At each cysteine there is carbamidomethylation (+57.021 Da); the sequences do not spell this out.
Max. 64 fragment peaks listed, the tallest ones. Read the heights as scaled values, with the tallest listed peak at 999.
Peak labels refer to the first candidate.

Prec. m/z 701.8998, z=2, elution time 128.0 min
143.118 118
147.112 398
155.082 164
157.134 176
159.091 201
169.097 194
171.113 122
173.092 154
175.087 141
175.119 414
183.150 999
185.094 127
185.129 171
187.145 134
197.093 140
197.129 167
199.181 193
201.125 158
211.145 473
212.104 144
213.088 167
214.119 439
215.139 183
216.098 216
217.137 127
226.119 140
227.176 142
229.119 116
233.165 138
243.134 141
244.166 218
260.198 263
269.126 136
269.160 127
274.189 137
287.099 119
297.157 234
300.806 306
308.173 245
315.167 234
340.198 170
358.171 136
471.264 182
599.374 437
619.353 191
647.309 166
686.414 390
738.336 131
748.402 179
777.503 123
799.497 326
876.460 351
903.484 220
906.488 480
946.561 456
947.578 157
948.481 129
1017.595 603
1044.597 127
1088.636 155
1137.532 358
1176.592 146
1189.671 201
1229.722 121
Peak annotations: y9 = 1017.595 | y8 = 946.561 | b2 = 214.119 | y5 = 599.374 | y1 = 147.112 | y6 = 686.414 | y7 = 799.497 | y2 = 260.198 | b3-H2O = 297.157 | b3 = 315.167 | y11 = 1189.671 | y10 = 1088.636 | b2-NH3 = 197.093 | int. NTAA = 358.171
Candidate: VNTAAFLSPLELK
Est. probability: 99%
Could also be: none
Formula: C65H107N15O19 | Error: -1.2 ppm | Explained intensity: 30% | Order not shown by the fragments: V1-N2, P9-E11

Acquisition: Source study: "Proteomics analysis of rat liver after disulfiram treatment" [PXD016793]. The sample under study is from Rattus norvegicus. The sample: strain: Sprague-Dawley; material: liver; treatment: none (standard diet alone); dose: 0 mg/kg body weight; medium: standard diet; time: 12 weeks. The peptides come from proteins digested with trypsin. MS2 spectra: HCD, acquired on Q Exactive.